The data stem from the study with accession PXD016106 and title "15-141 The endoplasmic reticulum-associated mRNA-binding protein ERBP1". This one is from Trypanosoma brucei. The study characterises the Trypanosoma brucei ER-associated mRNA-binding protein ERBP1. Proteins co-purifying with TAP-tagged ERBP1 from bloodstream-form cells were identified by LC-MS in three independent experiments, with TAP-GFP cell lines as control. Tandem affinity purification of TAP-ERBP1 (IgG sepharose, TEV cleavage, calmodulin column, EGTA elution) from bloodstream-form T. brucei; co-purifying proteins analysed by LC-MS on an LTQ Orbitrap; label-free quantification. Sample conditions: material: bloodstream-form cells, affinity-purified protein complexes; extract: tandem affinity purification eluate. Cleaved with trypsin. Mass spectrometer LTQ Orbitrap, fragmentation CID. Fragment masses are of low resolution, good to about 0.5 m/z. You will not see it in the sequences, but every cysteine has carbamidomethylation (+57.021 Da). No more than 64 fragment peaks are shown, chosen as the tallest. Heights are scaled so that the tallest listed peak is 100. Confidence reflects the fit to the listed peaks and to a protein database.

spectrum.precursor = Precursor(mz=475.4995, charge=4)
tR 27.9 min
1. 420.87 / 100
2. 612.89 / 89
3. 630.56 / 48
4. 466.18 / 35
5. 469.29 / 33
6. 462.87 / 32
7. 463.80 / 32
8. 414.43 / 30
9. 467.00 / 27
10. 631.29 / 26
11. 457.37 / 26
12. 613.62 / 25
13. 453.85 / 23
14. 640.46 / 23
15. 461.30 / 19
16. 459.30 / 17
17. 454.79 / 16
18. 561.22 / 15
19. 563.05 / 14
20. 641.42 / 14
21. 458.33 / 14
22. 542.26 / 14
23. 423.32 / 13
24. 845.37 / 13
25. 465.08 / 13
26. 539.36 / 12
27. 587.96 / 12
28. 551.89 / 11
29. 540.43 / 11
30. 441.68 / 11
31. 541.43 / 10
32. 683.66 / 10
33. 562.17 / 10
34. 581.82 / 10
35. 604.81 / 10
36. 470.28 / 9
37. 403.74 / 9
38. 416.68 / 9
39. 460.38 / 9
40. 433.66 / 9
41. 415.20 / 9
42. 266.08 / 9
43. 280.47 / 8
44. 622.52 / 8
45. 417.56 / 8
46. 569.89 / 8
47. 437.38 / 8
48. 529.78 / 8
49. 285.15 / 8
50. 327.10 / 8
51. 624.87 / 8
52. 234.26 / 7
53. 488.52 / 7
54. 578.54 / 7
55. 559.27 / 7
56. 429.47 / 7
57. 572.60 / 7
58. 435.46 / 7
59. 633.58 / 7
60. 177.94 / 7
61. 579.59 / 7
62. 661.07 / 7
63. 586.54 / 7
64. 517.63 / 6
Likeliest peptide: HFGAAGVPGSHAKPHVSSR (85%)
Modified residues: none; Formula: C83H127N29O23; Monoisotopic mass: 1897.9660 Da; Explained intensity: 24%; Cleavages seen: 4 of 18; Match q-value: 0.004; Protein: Large ribosomal subunit protein eL18 (RPL18-A, P50885); Position in protein: 158-176; Taxon: Trypanosoma brucei; Precursor neutral mass: 1897.969 Da; Order not shown by the fragments: H1-F2, G3-G6, G9-R19
Ion assignments:
  285.15 b2
  420.87 y12^3
  453.85 y13^3
  466.18 b5-H2O
  581.82 y11^2
  630.56 y12^2
  640.46 b7